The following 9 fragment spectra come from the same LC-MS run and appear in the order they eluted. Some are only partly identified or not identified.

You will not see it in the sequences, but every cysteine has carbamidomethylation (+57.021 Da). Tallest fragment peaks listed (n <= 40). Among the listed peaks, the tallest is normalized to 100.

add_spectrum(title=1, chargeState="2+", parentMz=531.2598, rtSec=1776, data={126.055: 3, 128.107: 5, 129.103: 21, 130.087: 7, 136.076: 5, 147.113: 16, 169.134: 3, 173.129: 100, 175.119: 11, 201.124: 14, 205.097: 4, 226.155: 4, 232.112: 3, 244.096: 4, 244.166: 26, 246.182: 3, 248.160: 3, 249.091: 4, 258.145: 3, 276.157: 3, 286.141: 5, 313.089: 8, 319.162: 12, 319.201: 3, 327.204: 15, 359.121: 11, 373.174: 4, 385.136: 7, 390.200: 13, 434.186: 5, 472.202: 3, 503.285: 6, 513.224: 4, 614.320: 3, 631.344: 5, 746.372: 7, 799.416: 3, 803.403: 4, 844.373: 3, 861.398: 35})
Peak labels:
y1 +K 147.113
y2 +E 276.157
y3 +N 390.200
y4 +I 503.285
y5 +Q 631.344
y6 +D 746.372
y7 +D 861.398
b2 +TV 201.124
y1-H2O 129.103
y1-NH3 130.087
y2-H2O 258.145
y3-NH3 373.174
y5-NH3 614.320
y7-NH3 844.373
a2 173.129
internal DQ 244.096
internal DDQ 359.121
internal DDQI 472.202
Sequences that fit:
#1 TVDDQINEK	near certain, 99%
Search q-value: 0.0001
Protein: SAP domain-containing protein (101743238, A0A8R2AWH9)

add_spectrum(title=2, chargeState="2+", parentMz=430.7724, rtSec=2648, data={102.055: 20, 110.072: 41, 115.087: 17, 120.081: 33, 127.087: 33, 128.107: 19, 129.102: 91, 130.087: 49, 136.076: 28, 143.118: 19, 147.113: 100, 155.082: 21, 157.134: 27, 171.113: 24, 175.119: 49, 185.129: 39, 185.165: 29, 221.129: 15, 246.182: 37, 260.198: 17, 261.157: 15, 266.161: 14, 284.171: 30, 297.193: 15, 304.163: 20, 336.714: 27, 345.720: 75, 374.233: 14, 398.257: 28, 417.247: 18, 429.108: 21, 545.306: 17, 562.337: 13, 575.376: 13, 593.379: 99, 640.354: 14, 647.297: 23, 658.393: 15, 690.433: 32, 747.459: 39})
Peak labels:
y1 +K 147.113
y2 +H 284.171
y5 +PVI 593.379
y5^2 297.193
y6 +P 690.433
y6^2 345.720
y7 +G 747.459
y7^2 374.233
b2 +LG 171.113
y1-H2O 129.102
y1-NH3 130.087
y2-H2O 266.161
a2 143.118
internal GP-CO 127.087
internal GP 155.082
H immonium 110.072
Sequences that fit:
#1 LGPPVIHK	near certain, 99%
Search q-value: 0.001

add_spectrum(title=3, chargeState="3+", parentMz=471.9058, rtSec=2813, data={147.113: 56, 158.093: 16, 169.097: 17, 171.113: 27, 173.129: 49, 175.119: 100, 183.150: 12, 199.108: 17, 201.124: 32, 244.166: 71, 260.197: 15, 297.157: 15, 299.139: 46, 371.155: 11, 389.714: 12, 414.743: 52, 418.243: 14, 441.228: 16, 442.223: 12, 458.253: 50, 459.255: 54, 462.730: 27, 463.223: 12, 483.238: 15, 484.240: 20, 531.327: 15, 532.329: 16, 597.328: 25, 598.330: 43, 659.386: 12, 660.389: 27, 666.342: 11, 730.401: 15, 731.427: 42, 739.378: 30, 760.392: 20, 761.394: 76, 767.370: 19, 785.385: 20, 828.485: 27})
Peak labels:
y1 +K 147.113
y2 +L 260.197
b2 +VT 201.124
b7-H2O 666.342
a2 173.129
Sequences that fit:
#1 VTPTGDIDM[+15.9949]AHLK	very likely, 90%
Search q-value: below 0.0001
Protein: Glycine cleavage system P protein (A0A8R2DPA1)

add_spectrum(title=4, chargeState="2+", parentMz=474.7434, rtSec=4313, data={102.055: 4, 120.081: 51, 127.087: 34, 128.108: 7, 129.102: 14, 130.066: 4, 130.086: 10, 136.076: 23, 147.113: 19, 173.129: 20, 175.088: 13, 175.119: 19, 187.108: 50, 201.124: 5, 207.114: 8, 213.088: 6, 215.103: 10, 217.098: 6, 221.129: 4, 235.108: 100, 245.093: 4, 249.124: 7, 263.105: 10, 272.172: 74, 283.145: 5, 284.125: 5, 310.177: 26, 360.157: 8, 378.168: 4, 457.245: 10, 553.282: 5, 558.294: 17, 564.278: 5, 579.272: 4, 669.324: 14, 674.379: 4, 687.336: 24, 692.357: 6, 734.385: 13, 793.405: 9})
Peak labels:
y1 +R 175.119
y2 +P 272.172
y6 734.385
b2 +DV 215.103
b3-H2O 284.125
a2 187.108
F immonium 120.081
Sequences that fit:
#1 DVSFIDPR	very likely, 90%
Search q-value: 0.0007

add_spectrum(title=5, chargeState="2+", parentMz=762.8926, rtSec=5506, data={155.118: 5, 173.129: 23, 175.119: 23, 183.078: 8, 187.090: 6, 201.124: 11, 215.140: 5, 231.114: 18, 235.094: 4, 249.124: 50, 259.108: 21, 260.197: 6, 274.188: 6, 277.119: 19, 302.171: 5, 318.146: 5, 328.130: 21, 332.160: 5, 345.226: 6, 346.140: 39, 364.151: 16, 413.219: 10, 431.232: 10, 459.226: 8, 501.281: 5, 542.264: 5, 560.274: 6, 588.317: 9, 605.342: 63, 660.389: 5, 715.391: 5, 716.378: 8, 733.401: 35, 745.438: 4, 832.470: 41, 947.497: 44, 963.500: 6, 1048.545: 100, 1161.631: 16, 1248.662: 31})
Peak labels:
y1 +R 175.119
y2 +V 274.188
y3 +A 345.226
y5 +PY 605.342
y6 +Q 733.401
y7 +V 832.470
y8 +D 947.497
y9 +T 1048.545
y10 +I 1161.631
y11 +S 1248.662
b2 +EF 277.119
b3 +S 364.151
y5-NH3 588.317
y6-NH3 716.378
b2-H2O 259.108
b3-H2O 346.140
b4-H2O 459.226
b5-H2O 560.274
a2 249.124
internal SI-CO 173.129
internal SI 201.124
internal IT 215.140
internal SIT 302.171
internal PYA 332.160
internal PYAV 431.232
Sequences that fit:
#1 EFSITDVQPYAVR	near certain, 99%
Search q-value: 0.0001
Protein: 97 kDa heat shock protein (101745384, A0A8R2C6R9)

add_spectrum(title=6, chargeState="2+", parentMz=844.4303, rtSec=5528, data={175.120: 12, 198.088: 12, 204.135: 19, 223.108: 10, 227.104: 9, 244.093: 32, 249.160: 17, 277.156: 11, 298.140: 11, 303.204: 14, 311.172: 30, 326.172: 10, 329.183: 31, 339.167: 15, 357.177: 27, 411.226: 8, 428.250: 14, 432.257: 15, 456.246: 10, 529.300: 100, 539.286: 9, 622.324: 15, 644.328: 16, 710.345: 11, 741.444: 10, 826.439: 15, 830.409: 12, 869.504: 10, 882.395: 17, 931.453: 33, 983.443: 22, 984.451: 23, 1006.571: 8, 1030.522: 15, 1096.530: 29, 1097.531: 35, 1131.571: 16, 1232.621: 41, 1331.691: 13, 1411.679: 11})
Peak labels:
y2 +GK 204.135
y3 +V 303.204
y5 +PE 529.300
y6 +D 644.328
y7 +W 830.409
y8 +T 931.453
y9 +V 1030.522
y10 +T 1131.571
y11 +T 1232.621
y12 +V 1331.691
b3 +EGG 244.093
b4 +L 357.177
b5 +V 456.246
b4-H2O 339.167
b6-H2O 539.286
a4 329.183
a5 428.250
internal PE 227.104
internal PEV 326.172
Sequences that fit:
#1 EGGLVTTVTWDPEVGK	near certain, 99%
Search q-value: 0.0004
Protein: Sucrose-6-phosphate hydrolase (BmSuc1, B2DD57)
Looks chimeric with: LYNSILTGDYDSAVR (2+), giving y1 175.120, b2 277.156, y4 432.257, y6 710.345, y8 882.395, y9 983.443, y10 1096.530

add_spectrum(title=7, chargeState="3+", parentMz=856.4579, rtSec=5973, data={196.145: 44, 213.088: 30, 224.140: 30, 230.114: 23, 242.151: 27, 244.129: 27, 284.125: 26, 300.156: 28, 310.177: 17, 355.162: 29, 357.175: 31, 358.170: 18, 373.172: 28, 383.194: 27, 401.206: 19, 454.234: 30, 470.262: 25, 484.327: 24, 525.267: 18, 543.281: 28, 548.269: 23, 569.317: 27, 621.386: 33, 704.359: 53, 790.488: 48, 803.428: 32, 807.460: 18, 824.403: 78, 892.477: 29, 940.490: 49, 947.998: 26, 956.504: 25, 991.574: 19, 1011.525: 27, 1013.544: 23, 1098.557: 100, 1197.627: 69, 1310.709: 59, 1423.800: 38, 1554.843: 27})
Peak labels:
y5 548.269
y7 +GV 704.359
y8 +V 803.428
y9 +H 940.490
y10 +A 1011.525
y11 +S 1098.557
y12 +V 1197.627
y13 +L 1310.709
y14 +L 1423.800
y15 +M 1554.843
y17^2 +TQ 892.477
y18^2 +Q 956.504
b3 +AVE 300.156
b4 +T 401.206
b6 +AA 543.281
y18-NH3^2 947.998
b4-H2O 383.194
b5-H2O 454.234
b6-H2O 525.267
internal QT 230.114
internal IQ 242.151
internal TAA 244.129
internal QTQ 358.170
internal ETAA 373.172
Sequences that fit:
#1 AVETAAIQTQMLLVSAHVGVNASEK	near certain, 99%
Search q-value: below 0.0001

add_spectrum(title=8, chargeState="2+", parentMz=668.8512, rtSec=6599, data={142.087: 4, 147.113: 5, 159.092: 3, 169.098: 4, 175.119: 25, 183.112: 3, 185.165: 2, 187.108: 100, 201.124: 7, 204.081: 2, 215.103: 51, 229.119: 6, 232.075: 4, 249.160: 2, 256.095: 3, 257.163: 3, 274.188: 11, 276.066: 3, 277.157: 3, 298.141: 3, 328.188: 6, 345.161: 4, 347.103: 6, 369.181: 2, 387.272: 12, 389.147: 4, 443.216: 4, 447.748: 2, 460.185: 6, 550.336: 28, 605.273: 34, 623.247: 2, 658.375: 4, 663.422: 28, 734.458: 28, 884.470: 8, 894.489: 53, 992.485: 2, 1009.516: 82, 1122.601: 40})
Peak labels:
y1 +R 175.119
y2 +V 274.188
y3 +L 387.272
y4 +Y 550.336
y5 +L 663.422
y6 +A 734.458
y7 +C 894.489
y7^2 447.748
y8 +D 1009.516
y9 +L 1122.601
b2 +DV 215.103
b3 +L 328.188
b4 +D 443.216
y2-NH3 257.163
y8-NH3 992.485
a2 187.108
internal LD-CO 201.124
internal CA-CO 204.081
internal LD 229.119
internal CA 232.075
internal LY-CO 249.160
internal DC 276.066
internal LY 277.157
internal CAL 345.161
internal DCA 347.103
internal LDCA 460.185
Sequences that fit:
#1 DVLDCALYLVR	near certain, 99%
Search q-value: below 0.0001

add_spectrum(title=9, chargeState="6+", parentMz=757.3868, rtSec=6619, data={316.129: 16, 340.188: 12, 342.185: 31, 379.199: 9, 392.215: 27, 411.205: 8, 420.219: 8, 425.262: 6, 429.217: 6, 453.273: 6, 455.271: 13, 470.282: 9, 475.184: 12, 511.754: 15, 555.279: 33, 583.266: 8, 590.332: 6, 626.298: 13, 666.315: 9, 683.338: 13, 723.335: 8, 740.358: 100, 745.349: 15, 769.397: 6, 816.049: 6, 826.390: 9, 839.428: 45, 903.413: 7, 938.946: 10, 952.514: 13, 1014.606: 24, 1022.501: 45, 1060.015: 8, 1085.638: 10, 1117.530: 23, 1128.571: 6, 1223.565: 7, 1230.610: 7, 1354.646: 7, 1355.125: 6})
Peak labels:
y4 392.215
y5 +Y 555.279
y6 +Q 683.338
y7 +G 740.358
y8 +V 839.428
y8^2 420.219
y9 +L 952.514
b20^2 1230.610
y6-NH3 666.315
y7-NH3 723.335
internal PLE 340.188
internal PMI 342.185
internal LPLE 453.273
internal PMIL 455.271
internal KPMI 470.282
internal DPDF 475.184
internal PLELH 590.332
Sequences that fit:
#1 LLPLELHYQFHDFHSPQLEDPDFDAKPMILLVGQYSTGK	toss-up, 60%

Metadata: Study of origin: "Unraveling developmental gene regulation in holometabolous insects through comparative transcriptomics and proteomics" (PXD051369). The sample analysed here came from Bombyx mori. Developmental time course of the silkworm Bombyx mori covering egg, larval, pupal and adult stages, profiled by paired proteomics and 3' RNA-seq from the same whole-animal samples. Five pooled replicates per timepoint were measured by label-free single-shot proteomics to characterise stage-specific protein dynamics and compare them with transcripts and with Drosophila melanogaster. The protein sample was treated with trypsin for digestion. Note that the data were acquired on Orbitrap Exploris 480 with HCD fragmentation.